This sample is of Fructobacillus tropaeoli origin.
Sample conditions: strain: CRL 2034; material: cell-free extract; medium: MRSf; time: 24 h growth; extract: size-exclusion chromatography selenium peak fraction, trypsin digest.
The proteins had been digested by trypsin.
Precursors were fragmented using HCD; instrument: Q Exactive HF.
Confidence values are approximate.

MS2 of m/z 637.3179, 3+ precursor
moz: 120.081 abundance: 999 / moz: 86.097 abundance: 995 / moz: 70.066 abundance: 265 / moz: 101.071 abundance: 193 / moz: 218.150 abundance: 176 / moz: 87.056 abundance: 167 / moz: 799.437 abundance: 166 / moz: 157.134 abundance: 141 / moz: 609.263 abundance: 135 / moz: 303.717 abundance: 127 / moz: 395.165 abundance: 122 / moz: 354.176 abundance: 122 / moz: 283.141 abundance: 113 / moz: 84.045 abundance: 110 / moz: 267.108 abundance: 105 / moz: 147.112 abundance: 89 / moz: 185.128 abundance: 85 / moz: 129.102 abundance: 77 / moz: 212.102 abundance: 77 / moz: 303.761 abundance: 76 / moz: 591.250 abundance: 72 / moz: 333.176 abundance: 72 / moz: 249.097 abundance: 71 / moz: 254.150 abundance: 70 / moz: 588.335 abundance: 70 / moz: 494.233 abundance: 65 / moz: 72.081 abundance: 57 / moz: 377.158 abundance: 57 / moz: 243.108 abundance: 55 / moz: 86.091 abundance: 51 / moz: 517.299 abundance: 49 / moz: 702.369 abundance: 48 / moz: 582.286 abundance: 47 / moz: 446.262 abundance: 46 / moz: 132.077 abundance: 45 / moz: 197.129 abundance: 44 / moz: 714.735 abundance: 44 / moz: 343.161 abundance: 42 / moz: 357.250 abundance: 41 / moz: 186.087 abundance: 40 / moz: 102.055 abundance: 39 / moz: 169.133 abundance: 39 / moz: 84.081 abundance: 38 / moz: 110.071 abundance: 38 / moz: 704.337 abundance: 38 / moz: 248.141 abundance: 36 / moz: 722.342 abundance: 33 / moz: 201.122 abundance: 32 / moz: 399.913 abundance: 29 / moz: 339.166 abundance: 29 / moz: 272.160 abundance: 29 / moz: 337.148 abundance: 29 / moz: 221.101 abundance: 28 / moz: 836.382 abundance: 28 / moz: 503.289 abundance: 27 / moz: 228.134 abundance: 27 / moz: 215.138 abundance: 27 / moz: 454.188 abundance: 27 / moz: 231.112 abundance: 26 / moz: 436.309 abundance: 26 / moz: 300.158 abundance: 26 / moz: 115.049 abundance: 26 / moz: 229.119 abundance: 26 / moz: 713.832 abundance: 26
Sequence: EHQVDLNQFPNAALDAK
ID confidence: firm
Elemental formula: C83H128N24O28; Monoisotopic mass: 1908.9330 Da; Explained intensity: 85%; Bonds covered: 14 of 16; Precursor neutral mass: 1908.932 Da; Order not shown by the fragments: E1-H2, Q8-F9
Ions assigned:
mz,ion
147.112,y1 +K
218.150,y2 +A
333.176,y3 +D
446.262,y4 +L
517.299,y5 +A
588.335,y6 +A
702.369,y7 +N
799.437,y8 +P
267.108,b2 +EH
395.165,b3 +Q
494.233,b4 +V
609.263,b5 +D
722.342,b6 +L
836.382,b7 +N
129.102,y1-H2O
201.122,y2-NH3
249.097,b2-H2O
377.158,b3-H2O
591.250,b5-H2O
704.337,b6-H2O
102.055,a1
157.134,internal-AL-CO
185.128,internal-AL
186.087,internal-NA
212.102,internal-PN
228.134,internal-QV
229.119,internal-DL
243.108,internal-NQ
283.141,internal-PNA
343.161,internal-QVD
354.176,internal-PNAA
582.286,internal-PNAALD
70.066,imm P
72.081,imm V
84.045,imm E-H2O
84.081,imm K-NH3
86.097,imm L/I
87.056,imm N
101.071,imm Q
110.071,imm H
120.081,imm F